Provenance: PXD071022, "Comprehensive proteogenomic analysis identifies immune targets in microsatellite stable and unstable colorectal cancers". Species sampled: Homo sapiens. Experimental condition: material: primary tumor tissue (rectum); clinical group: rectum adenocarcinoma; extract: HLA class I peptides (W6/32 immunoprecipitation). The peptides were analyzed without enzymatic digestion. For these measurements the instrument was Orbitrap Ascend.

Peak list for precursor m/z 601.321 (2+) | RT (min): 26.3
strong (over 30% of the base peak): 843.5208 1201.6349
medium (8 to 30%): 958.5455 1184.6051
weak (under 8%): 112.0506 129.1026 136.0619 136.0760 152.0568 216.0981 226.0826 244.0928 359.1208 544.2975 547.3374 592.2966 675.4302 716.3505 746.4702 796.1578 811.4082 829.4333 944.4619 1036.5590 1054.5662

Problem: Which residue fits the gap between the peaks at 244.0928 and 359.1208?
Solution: Delta = 115.0280; match: aspartate (D) (residue mass 115.0269).

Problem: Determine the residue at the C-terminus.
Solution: F, phenylalanine.

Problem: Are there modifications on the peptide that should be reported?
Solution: None to report.

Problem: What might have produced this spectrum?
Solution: {"NEDPAKRPKF": "99%"}

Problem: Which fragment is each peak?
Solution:
* 547.3374 = y4
* 675.4302 = y5 +K
* 746.4702 = y6 +A
* 843.5208 = y7 +P
* 958.5455 = y8 +D
* 544.2975 = y9++ +E
* 244.0928 = b2 +NE
* 359.1208 = b3 +D
* 811.4082 = b7
* 1036.5590 = b9 +PK
* 226.0826 = b2-H2O
* 216.0981 = a2
* 1201.6349 = precursor